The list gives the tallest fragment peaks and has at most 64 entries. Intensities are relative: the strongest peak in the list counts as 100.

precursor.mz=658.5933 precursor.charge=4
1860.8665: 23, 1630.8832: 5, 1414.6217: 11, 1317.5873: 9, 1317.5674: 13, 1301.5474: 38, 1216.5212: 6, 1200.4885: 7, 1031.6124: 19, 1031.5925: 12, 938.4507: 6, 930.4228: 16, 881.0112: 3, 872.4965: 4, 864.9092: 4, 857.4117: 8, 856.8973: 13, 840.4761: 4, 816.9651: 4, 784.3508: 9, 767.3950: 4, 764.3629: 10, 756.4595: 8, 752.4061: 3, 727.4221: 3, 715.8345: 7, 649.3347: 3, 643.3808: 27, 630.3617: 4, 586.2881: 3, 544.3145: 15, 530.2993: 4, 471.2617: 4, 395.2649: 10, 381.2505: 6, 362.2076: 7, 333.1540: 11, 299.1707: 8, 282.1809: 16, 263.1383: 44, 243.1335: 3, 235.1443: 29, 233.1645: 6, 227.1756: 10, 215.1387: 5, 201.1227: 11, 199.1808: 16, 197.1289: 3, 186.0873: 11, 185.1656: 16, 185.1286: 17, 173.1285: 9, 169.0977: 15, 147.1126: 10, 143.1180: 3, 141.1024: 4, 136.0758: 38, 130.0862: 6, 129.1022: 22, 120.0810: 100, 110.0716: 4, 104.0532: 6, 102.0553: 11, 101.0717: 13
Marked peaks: 101.0717 imm. Q; 102.0553 imm. E; 120.0810 imm. F; 136.0758 imm. Y; 235.1443 a2; 263.1383 b2; 282.1809 int PAL; 299.1707 int GQL; 333.1540 int FGQ; 362.2076 b3; 381.2505 int VPAL; 395.2649 int PALI; 530.2993 b5; 643.3808 b6; 715.8345 y12(2+); 756.4595 b7; 864.9092 y15(2+); 938.4507 y16(2+); 1216.5212 y10; 1317.5873 y11
Shortlist:
1) VYVPALIFGQLLTSSNYDDDEK[+8.0142]K[+8.0142] 90%
Modified residues: a heavy SILAC label on K22 and a heavy SILAC label on K23 | Elemental formula: C107[13C]12H183N23[15N]4O39 | Monoisotopic mass: 2630.3450 Da | Precursor mass error: -0.4 ppm | Backbone bonds with an ion: 9 of 22 | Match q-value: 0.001 | Observed mass: 2630.344 Da | Residues the ladder does not order: V1-Y2, P4-A5, G9-L11, S14-K23

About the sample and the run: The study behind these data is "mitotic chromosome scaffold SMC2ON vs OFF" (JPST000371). Derived from Gallus gallus. Recorded for this sample: material: mitotic chromosome scaffold; silac mix: SMC2 on versus SMC2 off. Digestion: trypsin. Mass spectrometer used: LTQ Orbitrap Velos.